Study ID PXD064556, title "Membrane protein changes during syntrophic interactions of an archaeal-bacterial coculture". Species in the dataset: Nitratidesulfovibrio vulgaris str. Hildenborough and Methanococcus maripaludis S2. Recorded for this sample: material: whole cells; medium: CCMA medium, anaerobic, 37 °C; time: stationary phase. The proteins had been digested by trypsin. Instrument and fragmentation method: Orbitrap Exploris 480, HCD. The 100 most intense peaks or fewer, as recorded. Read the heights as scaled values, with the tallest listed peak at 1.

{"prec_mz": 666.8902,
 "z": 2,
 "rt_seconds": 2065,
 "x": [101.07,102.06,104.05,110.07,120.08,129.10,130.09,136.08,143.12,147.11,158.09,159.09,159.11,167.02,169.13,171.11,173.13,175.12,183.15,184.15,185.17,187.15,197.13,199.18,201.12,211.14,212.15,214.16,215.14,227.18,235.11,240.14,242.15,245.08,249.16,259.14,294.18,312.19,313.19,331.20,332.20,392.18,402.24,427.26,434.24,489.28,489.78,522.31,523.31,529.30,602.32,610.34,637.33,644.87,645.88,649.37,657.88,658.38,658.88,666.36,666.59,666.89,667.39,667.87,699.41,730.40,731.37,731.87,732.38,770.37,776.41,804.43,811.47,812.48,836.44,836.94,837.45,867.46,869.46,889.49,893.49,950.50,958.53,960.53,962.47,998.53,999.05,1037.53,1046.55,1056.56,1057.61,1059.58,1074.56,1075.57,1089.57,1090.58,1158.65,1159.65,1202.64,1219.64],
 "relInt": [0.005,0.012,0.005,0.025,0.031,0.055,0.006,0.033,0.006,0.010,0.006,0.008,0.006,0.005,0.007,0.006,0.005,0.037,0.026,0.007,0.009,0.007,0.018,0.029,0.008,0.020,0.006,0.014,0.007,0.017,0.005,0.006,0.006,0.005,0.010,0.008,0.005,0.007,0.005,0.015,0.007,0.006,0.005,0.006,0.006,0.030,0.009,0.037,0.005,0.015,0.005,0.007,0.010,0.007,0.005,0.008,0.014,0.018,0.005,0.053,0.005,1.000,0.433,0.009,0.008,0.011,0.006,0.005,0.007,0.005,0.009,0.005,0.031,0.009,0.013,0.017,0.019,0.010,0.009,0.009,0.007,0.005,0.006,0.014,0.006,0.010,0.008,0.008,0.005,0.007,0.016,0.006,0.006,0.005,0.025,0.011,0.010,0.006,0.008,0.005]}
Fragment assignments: 175.12 [y1 +R] | 522.31 [y4 +FVT] | 637.33 [y5 +D] | 489.28 [y8++ +ALR] | 610.34 [y10++ +LE] | 227.18 [b2 +LL] | 427.26 [b4 +EA] | 811.47 [b7 +LRD] | 958.53 [b8 +F] | 1057.61 [b9 +V] | 529.30 [b9++] | 1158.65 [b10 +T] | 158.09 [y1-NH3] | 259.14 [y2-NH3] | 776.41 [y6-NH3] | 889.49 [y7-NH3] | 960.53 [y8-NH3] | 1089.57 [y9-NH3] | 1202.64 [y10-NH3] | 199.18 [a2] | 657.88 [parent-H2O++] | 658.38 [parent-NH3++] | 666.89 [parent++] | 102.06 [imm E] | 120.08 [imm F] | 489.78 [y8++ isotope] | 523.31 [y4 isotope] | 658.88 [parent-NH3++ isotope] | 667.39 [parent++ isotope] | 812.48 [b7 isotope] | 1090.58 [y9-NH3 isotope] | 1159.65 [b10 isotope]
First choice: LLEALRDFVTR, very strong
Mods: none; Molecular formula: C60H101N17O17; Calculated mass: 1331.7561 Da; Mass error: +7.3 ppm; Intensity explained: 74%; Bond coverage: 9 of 10; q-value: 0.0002; Protein match: Phosphoribosylformylglycinamidine synthase I (purQ, Q72BL3); Protein positions: 86-96; Measured neutral mass: 1331.766 Da; Order not fixed by the main ion series: L5-R6